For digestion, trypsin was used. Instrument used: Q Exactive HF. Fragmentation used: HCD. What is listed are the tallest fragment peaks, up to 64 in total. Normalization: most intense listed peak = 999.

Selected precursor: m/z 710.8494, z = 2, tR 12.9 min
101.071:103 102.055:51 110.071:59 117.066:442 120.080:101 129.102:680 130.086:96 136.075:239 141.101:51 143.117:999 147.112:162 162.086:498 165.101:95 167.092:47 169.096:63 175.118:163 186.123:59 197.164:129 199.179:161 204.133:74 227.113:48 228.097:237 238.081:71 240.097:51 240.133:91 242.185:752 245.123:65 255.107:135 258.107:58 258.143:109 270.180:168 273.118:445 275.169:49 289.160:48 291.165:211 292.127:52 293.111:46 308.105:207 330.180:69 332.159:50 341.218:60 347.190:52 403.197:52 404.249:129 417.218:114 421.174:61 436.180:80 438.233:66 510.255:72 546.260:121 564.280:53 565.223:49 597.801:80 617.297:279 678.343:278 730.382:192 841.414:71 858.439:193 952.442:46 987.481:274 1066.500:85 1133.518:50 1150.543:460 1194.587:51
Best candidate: (+57.02)-LVAEGTDPAYAEK, probability 70%; another sequence or form, probability 30%
Precursor neutral mass: 1419.684 Da
Assigned peaks:
101.071 103 ?
102.055 51 immonium E
110.071 59 ?
117.066 442 ?
120.080 101 ?
129.102 680 y1-H2O
130.086 96 y1-NH3
136.075 239 immonium Y
141.101 51 ?
143.117 999 a1
147.112 162 y1
162.086 498 ?
165.101 95 ?
167.092 47 ?
169.096 63 ?
175.118 163 ?
186.123 59 ?
197.164 129 ?
199.179 161 ?
204.133 74 ?
227.113 48 ?
228.097 237 ?
238.081 71 ?
240.097 51 AEG-H2O internal
240.133 91 ?
242.185 752 a2
245.123 65 ?
255.107 135 ?
258.107 58 AEG internal
258.143 109 y2-H2O
270.180 168 b2
273.118 445 ?
275.169 49 ?
289.160 48 ?
291.165 211 ?
292.127 52 ?
293.111 46 ?
308.105 207 ?
330.180 69 ?
332.159 50 PAY internal
341.218 60 b3
347.190 52 y3
403.197 52 PAYA internal
404.249 129 ?
417.218 114 ?
421.174 61 ?
436.180 80 ?
438.233 66 ?
510.255 72 y4
546.260 121 ?
564.280 53 ?
565.223 49 ?
597.801 80 ?
617.297 279 ?
678.343 278 y6
730.382 192 ?
841.414 71 ?
858.439 193 ?
952.442 46 ?
987.481 274 ?
1066.500 85 ?
1133.518 50 y11-H2O
1150.543 460 ?
1194.587 51 ?